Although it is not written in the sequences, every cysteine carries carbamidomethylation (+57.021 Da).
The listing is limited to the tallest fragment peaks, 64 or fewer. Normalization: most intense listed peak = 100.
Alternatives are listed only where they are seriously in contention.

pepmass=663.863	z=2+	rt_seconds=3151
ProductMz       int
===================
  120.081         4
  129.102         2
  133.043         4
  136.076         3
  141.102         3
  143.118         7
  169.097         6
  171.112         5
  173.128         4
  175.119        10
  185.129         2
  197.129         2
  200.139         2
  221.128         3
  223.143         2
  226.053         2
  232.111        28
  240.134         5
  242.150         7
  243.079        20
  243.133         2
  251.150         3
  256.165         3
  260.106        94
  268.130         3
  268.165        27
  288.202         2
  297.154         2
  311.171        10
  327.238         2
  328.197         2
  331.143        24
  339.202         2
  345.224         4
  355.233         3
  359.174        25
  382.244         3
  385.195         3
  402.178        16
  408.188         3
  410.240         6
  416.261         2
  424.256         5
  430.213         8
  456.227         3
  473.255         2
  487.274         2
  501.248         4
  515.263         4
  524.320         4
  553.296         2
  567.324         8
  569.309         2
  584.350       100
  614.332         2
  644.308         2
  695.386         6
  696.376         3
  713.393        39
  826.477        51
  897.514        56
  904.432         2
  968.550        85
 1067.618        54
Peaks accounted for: {"y1": 175.119, "y2": 288.202, "y3": 345.224, "y4": 416.261, "y6": 584.350, "y7": 713.393, "y8": 826.477, "y9": 897.514, "y10": 968.550, "y11": 1067.618, "b2": 260.106, "b3": 359.174, "b4": 430.213, "b5": 501.248, "b6": 614.332, "y3-NH3": 328.197, "y6-NH3": 567.324, "y7-H2O": 695.386, "a2": 232.111, "a5": 473.255, "internal PA-CO": 141.102, "internal VA-CO": 143.118, "internal PA": 169.097, "internal VA": 171.112, "internal AL": 185.129, "internal PAA": 240.134, "internal VAA": 242.150, "internal LE": 243.133, "internal AAL": 256.165, "internal PAAG": 297.154, "internal CVA": 331.143, "internal VAAL": 355.233, "internal CVAA": 402.178, "internal PAAGL": 410.240, "C(cam) immonium": 133.043}
Proposed peptides:
1) VCVAALEPAAGLR, firm
PTMs: only the fixed ones
Elemental formula: C57H99N17O17S
Theoretical neutral mass: 1325.7126 Da
Share of listed intensity explained: 84%
Bond coverage: 10 of 12
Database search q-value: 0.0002
Measured neutral mass: 1325.711 Da
Order not fixed by the main ion series: V1-C2, P8-A9

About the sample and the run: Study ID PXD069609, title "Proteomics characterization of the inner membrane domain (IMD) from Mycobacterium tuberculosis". The material is from Mycobacterium tuberculosis TBR27. Sample conditions: material: inner membrane domain fraction; medium: Middlebrook 7H9 with OADC. The proteins underwent trypsin digestion. For these measurements the instrument was Q Exactive.